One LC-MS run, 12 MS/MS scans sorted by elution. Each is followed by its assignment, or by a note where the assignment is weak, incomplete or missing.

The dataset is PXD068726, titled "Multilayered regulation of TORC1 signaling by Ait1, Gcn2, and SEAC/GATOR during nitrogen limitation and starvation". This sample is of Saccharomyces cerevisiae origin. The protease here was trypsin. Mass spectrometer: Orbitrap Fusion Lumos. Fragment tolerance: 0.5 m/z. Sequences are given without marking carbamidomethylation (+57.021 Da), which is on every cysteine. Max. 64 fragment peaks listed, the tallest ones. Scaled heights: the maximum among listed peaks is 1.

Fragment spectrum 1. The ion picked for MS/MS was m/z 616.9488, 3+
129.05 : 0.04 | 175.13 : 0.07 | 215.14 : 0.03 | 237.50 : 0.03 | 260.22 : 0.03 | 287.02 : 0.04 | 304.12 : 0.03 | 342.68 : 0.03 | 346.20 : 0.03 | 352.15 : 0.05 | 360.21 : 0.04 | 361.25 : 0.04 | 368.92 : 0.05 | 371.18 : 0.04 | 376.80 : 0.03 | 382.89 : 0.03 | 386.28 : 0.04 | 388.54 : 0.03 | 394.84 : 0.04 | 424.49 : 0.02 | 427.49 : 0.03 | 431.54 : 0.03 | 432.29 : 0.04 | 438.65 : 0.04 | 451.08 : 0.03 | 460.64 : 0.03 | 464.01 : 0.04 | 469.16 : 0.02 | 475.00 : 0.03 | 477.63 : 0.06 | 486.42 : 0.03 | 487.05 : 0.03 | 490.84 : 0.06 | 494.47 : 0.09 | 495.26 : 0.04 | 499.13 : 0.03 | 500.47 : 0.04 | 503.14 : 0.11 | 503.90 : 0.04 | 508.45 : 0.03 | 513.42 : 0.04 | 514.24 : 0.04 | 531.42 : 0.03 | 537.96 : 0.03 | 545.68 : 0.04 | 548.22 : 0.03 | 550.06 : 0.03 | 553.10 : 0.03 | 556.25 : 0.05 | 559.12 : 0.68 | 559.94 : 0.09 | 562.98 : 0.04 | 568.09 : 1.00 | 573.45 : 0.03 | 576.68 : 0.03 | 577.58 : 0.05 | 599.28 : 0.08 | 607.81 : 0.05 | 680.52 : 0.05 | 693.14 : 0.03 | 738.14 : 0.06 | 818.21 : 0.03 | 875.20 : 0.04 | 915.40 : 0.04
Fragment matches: y1 175.13, b2 215.14, y2 304.12, y8²⁺ 494.47, y9²⁺ 559.12
Sequences that fit:
#1 VDCN[Deamidated]NQELSNNKQER (0.30)
#2 VDCNNQELSNN[Deamidated]KQER (0.20)
#3 VDCNNQELSN[Deamidated]NKQER (0.15)
#4 VDCNN[Deamidated]QELSNNKQER (0.15)
Too few site-determining ions to place the modification firmly.

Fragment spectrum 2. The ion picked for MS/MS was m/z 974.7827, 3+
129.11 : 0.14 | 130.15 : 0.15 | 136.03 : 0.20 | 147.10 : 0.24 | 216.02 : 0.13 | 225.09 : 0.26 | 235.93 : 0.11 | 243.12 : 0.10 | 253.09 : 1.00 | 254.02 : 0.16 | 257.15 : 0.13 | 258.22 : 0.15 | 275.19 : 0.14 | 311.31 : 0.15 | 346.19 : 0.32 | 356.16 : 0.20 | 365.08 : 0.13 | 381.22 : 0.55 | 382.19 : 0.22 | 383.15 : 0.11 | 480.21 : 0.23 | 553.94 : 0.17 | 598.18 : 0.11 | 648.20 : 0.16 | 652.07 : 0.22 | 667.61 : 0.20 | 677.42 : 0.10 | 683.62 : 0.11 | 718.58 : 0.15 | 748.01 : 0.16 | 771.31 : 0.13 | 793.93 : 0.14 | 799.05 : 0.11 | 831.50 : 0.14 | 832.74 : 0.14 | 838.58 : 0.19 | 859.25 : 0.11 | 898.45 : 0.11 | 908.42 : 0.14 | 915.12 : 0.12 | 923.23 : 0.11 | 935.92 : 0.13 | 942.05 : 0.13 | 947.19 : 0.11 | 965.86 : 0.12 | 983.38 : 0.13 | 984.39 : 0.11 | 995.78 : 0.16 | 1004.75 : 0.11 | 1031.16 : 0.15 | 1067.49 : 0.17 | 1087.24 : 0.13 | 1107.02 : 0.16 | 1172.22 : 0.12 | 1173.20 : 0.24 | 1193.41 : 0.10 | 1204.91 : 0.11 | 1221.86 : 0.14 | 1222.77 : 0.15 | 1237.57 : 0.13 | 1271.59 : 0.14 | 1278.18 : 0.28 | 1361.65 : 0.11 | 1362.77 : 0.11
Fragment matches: y1-H2O 129.11, y1 147.10, a2 225.09, b2 253.09, y2-H2O 257.15, y2 275.19, y3 346.19, b3 381.22, b4 480.21, y16-H3PO4²⁺ 793.93, p-H3PO4³⁺ 942.05, b11 1237.57, y14 1361.65, y14+i 1362.77
Sequences that fit:
#1 DHQVGDLESQQRS[Phospho]PNSSSGGTTNIAQK with an M+1 precursor (0.65)
#2 DHQVGDLESQQRSPNSSS[Phospho]GGTTNIAQK with an M+1 precursor (0.05)
#3 DHQVGDLES[Phospho]QQRSPNSSSGGTTNIAQK with an M+1 precursor (0.05)
#4 DHQVGDLESQQRSPNSS[Phospho]SGGTTNIAQK with an M+1 precursor (0.05)
Too few site-determining ions to place the modification firmly.

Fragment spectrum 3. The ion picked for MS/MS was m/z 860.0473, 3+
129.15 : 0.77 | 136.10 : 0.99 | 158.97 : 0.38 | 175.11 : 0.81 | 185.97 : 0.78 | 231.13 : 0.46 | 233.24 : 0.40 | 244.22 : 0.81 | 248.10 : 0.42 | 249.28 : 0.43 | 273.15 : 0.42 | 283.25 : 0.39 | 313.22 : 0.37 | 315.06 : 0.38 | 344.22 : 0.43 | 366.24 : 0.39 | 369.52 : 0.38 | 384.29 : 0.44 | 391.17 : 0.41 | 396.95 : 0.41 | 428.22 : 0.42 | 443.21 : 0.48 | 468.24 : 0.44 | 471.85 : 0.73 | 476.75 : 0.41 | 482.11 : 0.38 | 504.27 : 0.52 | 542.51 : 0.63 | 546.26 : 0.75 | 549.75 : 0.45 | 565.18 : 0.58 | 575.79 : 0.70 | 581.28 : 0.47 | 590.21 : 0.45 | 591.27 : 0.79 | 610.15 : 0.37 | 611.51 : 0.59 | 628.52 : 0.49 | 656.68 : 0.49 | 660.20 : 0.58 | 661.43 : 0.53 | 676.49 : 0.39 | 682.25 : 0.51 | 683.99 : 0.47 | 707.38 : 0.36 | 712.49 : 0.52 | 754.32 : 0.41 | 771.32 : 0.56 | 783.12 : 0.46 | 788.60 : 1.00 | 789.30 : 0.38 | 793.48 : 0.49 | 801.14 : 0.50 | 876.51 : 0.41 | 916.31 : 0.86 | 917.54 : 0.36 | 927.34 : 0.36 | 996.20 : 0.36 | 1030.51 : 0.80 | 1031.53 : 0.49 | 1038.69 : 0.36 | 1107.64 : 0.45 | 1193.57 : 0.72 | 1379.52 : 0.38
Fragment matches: imm. Y 136.10, b2 158.97, y1 175.11, b3 273.15, y4 546.26, y5 660.20, b6 712.49, y12²⁺ 754.32, y6 788.60, y7 916.31, y8 1030.51, y8+i 1031.53, y9 1193.57
Sequences that fit:
#1 SANEFYSSGQQGQYNQQNNQER with an M+1 precursor (0.98)
Chemical formula: C105H153N35O42 | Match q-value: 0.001

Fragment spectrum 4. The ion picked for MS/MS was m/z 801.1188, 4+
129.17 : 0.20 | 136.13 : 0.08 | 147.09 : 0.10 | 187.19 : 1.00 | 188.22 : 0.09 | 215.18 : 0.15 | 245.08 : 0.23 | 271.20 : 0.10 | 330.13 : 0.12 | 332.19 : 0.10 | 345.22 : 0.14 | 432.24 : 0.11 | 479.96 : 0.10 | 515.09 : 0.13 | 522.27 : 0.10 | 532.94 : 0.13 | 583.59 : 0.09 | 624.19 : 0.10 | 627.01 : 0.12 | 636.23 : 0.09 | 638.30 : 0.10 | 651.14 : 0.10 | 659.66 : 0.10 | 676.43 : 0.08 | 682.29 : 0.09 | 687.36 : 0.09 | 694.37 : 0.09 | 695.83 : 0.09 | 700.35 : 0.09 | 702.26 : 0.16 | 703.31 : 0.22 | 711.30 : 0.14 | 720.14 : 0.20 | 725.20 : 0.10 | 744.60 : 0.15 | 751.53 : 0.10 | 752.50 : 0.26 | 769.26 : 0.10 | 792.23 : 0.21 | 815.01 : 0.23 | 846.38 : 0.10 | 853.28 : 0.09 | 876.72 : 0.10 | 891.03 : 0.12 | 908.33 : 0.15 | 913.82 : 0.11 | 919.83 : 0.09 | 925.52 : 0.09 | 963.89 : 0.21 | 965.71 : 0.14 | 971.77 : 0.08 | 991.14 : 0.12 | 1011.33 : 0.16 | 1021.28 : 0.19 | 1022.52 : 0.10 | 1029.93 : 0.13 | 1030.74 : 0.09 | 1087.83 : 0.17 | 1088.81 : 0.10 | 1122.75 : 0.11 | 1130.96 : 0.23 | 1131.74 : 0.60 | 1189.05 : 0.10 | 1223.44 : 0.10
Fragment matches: y1-H2O 129.17, y1 147.09, a2 187.19, b2 215.18, b3 330.13, y3 345.22, y4 432.24, y18³⁺ or y12²⁺ 687.36, y13²⁺ 744.60, y16²⁺ 908.33, y17²⁺ 965.71, y18²⁺ 1029.93, y19²⁺ 1087.83, y20²⁺ 1130.96
Sequences that fit:
#1 TIDES[Phospho]NSISDENNVDNKREDVNVTSPTK with an M+1 precursor (0.50)
#2 TIDESNS[Phospho]ISDENNVDNKREDVNVTSPTK with an M+1 precursor (0.40)
Too few site-determining ions to place the modification firmly.

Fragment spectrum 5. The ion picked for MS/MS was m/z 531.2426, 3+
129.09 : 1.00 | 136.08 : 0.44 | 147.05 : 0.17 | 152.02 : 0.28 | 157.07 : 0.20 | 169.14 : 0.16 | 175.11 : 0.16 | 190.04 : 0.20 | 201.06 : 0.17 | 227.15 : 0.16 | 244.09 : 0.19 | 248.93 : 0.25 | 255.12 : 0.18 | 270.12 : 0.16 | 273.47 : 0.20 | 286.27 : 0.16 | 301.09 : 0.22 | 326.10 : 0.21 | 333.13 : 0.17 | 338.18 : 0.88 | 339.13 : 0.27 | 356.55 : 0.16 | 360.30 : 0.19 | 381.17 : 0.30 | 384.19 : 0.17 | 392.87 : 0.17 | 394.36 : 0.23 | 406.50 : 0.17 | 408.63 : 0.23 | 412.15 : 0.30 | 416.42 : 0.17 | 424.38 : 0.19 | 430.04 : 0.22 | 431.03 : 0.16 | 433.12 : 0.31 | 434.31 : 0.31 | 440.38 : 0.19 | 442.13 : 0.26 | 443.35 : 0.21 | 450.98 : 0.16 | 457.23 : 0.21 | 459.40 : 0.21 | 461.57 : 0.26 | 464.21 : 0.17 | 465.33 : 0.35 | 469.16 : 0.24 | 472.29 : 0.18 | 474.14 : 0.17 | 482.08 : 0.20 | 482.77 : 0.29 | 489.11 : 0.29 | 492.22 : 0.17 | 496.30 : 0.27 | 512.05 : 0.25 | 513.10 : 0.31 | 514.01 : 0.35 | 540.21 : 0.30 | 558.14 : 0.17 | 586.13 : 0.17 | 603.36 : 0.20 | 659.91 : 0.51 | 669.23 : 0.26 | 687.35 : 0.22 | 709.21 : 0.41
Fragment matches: a2 129.09, imm. Y 136.08, b2 or y1-H2O 157.07, y1 175.11, y2 338.18, y6²⁺ 392.87, y7-H3PO4²⁺ 434.31, b4 442.13, y4 540.21, b12-H3PO4²⁺ 659.91, y5 687.35
Sequences that fit:
#1 GVERPST[Phospho]PFSDYR with an M+1 precursor (0.70)
#2 GVERPS[Phospho]TPFSDYR with an M+1 precursor (0.20)
Too few site-determining ions to place the modification firmly.

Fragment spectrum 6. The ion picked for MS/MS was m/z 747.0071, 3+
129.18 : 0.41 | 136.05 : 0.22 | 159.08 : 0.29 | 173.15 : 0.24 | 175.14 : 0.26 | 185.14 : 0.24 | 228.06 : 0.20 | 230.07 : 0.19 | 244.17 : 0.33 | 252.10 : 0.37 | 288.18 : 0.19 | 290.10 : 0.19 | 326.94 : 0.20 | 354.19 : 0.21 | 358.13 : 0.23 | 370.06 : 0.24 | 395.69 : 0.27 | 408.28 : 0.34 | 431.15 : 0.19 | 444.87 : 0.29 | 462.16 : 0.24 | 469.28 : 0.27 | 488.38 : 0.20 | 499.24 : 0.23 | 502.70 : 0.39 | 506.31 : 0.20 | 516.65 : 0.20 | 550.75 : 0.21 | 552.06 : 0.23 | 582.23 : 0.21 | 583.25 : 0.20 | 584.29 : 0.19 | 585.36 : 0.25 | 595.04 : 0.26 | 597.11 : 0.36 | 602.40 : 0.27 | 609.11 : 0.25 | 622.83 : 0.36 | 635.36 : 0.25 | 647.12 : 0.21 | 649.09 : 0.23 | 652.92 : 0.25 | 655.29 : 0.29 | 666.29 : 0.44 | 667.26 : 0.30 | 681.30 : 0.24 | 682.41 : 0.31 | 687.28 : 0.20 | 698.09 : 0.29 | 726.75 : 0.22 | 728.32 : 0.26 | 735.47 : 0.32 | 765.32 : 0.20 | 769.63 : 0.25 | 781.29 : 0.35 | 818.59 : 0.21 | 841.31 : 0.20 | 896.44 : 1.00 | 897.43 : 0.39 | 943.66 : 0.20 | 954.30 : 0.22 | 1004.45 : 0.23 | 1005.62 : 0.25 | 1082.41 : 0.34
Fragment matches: a1 129.18, y1 175.14, b2 228.06, y2 288.18, y3-NH3 358.13, y4 462.16, y11²⁺ 585.36, b5 595.04, y5 609.11, b12²⁺ 622.83, b7-H3PO4 655.29, y6 666.29, y7 781.29, y8 896.44, y8+i 897.43, y10 1082.41
Sequences that fit:
#1 RAS[Phospho]TVGTTTN[Deamidated]SSVDDGFSSIR (0.90)
Chemical formula: C87H144N27O40P | Precursor error: +8.6 ppm

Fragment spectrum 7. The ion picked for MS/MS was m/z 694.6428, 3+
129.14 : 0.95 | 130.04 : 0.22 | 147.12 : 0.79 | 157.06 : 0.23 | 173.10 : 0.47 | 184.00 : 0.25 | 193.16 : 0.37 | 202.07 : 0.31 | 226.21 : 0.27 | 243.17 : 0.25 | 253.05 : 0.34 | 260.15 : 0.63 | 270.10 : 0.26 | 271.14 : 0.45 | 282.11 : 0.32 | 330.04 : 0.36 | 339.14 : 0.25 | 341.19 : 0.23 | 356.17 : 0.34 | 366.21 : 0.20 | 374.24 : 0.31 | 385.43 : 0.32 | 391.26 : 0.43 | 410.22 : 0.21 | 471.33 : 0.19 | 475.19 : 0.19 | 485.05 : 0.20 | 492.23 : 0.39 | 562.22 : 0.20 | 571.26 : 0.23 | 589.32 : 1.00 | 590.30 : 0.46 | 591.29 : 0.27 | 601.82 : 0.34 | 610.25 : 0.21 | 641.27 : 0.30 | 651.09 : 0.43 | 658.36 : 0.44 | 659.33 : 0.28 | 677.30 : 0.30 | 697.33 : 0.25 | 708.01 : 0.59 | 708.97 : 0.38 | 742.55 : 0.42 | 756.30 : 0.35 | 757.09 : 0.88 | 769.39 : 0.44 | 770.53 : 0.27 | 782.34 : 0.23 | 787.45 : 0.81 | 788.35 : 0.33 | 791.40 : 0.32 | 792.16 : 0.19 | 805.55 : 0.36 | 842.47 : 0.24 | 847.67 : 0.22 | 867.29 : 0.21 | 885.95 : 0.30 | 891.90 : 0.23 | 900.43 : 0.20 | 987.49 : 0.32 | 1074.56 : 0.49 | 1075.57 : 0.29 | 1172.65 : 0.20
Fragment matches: y1 147.12, b3-H2O 184.00, b3 202.07, y2-NH3 243.17, y2 260.15, y3 391.26, y4-NH3 475.19, y4 492.23, y5-H2O 571.26, y5 589.32, y5+i 590.30, y11-H3PO4²⁺ 601.82, y11²⁺ 651.09, y6-H3PO4 658.36, y13-H3PO4²⁺ or y12²⁺ 708.01, y6 756.30, y13²⁺ 757.09, y7-H3PO4 787.45, y7-H3PO4+i 788.35, y7-H2O 867.29, y16-H3PO4²⁺ 891.90, y8-H3PO4 900.43, y10 1172.65
Sequences that fit:
#1 GGSSLS[Phospho]PDKSSLES[Phospho]PTMLK with an M+1 precursor (0.90)
Chemical formula: C80H139N21O37P2S

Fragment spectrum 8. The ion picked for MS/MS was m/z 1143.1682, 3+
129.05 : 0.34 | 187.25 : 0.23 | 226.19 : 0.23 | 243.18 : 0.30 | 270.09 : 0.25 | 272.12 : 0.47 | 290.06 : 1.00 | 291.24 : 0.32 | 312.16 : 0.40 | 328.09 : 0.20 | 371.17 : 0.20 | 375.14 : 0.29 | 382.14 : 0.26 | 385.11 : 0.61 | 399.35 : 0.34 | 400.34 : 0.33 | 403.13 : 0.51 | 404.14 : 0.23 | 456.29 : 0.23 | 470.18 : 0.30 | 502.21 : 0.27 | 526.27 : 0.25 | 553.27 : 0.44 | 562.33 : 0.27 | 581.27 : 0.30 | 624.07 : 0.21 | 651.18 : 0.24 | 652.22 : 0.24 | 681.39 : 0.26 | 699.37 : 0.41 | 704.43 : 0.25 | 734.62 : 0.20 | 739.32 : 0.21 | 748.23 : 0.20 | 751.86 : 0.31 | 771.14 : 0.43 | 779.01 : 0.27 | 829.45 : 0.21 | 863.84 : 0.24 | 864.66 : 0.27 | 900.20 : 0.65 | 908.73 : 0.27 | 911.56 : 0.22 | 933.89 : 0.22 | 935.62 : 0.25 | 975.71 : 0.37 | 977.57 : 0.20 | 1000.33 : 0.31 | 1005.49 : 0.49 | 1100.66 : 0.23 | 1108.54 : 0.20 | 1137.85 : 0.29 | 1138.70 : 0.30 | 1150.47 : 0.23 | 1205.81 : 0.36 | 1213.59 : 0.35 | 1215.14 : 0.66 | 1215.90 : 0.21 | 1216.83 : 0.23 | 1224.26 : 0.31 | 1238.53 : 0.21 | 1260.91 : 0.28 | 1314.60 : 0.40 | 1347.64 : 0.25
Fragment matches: y1-H2O 129.05, y2-NH3 243.18, b2 290.06, a3 375.14, b3-H2O 385.11, b3 403.13, b4 502.21, y15³⁺ 553.27, y5 562.33, b5-H2O 651.18, y6-H2O 681.39, y6 699.37, y14²⁺ 779.01, y15²⁺ 829.45, y27³⁺ 975.71, y21²⁺ 1137.85, y11 1213.59, y12 1314.60
Sequences that fit:
#1 ECIVS[Phospho]SDQPGDEATAETIETANAEEHSNTLK with an M+1 precursor (0.30)
#2 ECIVSSDQPGDEAT[Phospho]AETIETANAEEHSNTLK with an M+1 precursor (0.25)
#3 ECIVSS[Phospho]DQPGDEATAETIETANAEEHSNTLK with an M+1 precursor (0.20)
#4 ECIVSSDQPGDEATAET[Phospho]IETANAEEHSNTLK with an M+1 precursor (0.15)
Too few site-determining ions to place the modification firmly.

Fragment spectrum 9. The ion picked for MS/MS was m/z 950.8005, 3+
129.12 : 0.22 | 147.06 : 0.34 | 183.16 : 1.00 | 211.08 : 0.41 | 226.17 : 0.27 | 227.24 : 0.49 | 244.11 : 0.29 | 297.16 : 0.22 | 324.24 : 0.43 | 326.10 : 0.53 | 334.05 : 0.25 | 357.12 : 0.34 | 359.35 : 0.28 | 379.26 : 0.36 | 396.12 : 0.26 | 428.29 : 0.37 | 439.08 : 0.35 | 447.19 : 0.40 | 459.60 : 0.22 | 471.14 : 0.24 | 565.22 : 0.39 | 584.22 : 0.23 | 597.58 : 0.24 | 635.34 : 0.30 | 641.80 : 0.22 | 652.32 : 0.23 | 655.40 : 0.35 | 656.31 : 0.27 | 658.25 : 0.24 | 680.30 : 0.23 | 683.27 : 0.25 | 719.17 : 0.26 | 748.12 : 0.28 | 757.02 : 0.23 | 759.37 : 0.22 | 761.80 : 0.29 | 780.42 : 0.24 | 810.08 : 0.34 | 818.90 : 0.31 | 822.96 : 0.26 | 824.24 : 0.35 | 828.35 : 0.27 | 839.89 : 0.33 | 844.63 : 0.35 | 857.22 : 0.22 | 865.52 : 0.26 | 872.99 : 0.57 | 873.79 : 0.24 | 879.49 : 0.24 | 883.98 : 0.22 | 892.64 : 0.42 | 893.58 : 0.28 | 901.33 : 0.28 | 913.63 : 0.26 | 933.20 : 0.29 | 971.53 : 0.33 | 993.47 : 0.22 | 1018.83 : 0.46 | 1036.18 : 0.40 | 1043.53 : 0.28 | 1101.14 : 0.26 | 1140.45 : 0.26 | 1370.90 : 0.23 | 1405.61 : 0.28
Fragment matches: y1-H2O 129.12, y1 147.06, b2-H2O 211.08, y2-H2O 244.11, b3 326.10, y3 359.35, y4-H3PO4 428.29, b4 439.08, y5-H3PO4 565.22, y14²⁺ 822.96, y17²⁺ 971.53, y20-H2O²⁺ 1140.45
Sequences that fit:
#1 IDPIIIQDVPTTGHEDELTVHS[Phospho]PDK with an M+1 precursor (0.80)

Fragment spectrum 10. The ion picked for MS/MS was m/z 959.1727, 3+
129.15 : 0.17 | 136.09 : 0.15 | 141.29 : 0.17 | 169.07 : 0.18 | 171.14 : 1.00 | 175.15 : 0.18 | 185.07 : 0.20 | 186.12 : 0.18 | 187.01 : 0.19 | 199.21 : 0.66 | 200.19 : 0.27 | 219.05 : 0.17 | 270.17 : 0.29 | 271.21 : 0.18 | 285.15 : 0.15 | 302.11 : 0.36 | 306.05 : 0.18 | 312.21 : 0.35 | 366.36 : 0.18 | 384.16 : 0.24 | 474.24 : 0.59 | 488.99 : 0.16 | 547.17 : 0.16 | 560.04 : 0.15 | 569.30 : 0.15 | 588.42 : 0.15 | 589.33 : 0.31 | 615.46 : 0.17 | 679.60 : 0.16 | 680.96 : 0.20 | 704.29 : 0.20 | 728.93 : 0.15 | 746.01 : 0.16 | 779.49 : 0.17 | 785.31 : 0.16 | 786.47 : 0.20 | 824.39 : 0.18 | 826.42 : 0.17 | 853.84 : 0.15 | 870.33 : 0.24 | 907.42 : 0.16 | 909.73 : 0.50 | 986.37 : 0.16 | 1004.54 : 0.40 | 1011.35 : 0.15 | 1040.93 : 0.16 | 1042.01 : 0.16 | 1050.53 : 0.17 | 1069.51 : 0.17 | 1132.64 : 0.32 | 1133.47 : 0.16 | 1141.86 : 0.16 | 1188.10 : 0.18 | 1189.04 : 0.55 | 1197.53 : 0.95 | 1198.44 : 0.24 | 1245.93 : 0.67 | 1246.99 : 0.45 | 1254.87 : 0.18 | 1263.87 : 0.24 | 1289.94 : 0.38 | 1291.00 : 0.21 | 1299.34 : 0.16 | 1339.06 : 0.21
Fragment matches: a2 171.14, y1 175.15, b2 199.21, b3 270.17, b4 384.16, y4 474.24, y5 589.33, y6 704.29, y14²⁺ or y7-H2O 785.31, y7-NH3 786.47, y9 1004.54, y10 1132.64, y10+i 1133.47, y21²⁺ 1197.53, y22²⁺ or y11 1245.93, y24-H3PO4²⁺ 1289.94, y24²⁺ or y25-H3PO4²⁺ 1339.06
Sequences that fit:
#1 VVANPTLSLRSS[Phospho]PVQLQSNVDDSVLR with an M+1 precursor (0.55)
#2 VVANPT[Phospho]LSLRSSPVQLQSNVDDSVLR with an M+1 precursor (0.20)
#3 VVANPTLSLRS[Phospho]SPVQLQSNVDDSVLR with an M+1 precursor (0.10)
#4 VVANPTLS[Phospho]LRSSPVQLQSNVDDSVLR with an M+1 precursor (0.10)
Too few site-determining ions to place the modification firmly.

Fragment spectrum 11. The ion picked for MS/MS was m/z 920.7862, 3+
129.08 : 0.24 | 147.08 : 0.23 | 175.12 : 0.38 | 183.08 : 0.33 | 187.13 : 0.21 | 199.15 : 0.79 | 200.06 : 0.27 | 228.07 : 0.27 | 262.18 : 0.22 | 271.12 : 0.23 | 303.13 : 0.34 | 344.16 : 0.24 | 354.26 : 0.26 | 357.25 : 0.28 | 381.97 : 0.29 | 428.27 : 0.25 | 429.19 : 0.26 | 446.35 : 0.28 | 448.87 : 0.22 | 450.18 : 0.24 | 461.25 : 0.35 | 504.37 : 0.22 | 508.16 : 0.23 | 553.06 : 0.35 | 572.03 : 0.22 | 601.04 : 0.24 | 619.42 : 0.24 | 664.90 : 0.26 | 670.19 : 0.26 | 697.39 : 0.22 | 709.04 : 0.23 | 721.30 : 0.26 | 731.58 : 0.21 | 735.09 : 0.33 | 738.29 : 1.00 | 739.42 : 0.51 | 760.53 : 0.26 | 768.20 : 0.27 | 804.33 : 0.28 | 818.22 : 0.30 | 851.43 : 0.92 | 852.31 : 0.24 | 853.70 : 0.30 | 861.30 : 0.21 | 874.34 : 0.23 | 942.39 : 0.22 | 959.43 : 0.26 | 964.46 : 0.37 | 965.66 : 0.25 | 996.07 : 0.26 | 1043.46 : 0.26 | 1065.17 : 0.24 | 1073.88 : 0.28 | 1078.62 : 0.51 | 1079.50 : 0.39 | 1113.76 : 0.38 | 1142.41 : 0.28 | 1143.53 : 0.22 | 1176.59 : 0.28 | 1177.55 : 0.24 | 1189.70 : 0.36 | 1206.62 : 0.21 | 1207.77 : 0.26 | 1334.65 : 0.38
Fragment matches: y1 175.12, a2 199.15, y2 303.13, y3 450.18, y6-NH3 721.30, y6 738.29, y6+i 739.42, y7 851.43, y7+i 852.31, y8 964.46, y9 1078.62, y9+i 1079.50, y10 1206.62, y11 1334.65
Sequences that fit:
#1 IISSANFNSNS[Phospho]PLQQNLLSNSFQR with an M+1 precursor (0.45)
#2 IISS[Phospho]ANFNSNSPLQQNLLSNSFQR with an M+1 precursor (0.20)
#3 IIS[Phospho]SANFNSNSPLQQNLLSNSFQR with an M+1 precursor (0.20)
#4 IISSANFNS[Phospho]NSPLQQNLLSNSFQR with an M+1 precursor (0.10)
Too few site-determining ions to place the modification firmly.

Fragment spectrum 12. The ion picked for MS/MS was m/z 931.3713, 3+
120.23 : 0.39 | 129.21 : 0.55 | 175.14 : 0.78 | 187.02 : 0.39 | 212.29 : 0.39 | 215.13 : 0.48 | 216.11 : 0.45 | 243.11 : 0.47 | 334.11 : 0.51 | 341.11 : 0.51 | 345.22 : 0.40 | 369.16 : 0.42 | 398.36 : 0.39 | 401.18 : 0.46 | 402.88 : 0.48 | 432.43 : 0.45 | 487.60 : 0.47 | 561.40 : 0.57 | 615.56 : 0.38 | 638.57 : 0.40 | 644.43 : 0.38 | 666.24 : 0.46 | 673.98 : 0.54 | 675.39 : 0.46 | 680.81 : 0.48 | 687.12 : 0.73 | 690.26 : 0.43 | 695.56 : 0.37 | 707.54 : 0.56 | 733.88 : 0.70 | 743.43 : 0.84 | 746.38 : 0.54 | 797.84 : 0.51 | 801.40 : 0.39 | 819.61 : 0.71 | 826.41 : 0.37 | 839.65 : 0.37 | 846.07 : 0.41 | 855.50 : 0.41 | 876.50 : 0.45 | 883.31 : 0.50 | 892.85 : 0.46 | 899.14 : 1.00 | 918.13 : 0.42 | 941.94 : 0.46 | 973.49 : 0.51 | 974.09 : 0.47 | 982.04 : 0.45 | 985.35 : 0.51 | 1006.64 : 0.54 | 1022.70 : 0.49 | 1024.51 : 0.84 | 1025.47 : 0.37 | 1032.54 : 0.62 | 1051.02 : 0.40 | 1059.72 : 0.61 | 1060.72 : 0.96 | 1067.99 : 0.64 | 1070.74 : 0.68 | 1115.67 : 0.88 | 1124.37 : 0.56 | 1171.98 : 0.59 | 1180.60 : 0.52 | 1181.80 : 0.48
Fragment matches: imm. F 120.23, b3 401.18, y6 687.12, b8-H3PO4 985.35
Sequences that fit:
#1 DREQS[Phospho]EEEEDIEDFGESEANPEK with an M+1 precursor (0.25)
#2 DREQSEEEEDIEDFGES[Phospho]EANPEK with an M+1 precursor (0.10)
Too few site-determining ions to place the modification firmly.